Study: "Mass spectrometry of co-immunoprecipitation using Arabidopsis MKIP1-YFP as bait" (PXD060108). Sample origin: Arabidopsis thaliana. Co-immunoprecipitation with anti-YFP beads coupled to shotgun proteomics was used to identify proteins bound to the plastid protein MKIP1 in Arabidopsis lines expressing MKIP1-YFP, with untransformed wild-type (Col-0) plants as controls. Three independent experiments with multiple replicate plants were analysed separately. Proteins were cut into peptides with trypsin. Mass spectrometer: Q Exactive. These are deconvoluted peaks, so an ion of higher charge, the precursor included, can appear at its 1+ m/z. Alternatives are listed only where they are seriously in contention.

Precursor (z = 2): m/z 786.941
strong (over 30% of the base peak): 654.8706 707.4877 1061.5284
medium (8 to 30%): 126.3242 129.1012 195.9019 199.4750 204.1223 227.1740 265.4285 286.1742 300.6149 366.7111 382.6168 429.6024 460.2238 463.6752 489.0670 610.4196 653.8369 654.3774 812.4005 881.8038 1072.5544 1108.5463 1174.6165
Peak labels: 1061.5284 (y9), 1174.6165 (y10), 286.1742 (b3), 129.1012 (y1-H2O)
Sequence: LATLLLLEETEEAK [60%]
Precursor neutral mass: 1571.867 Da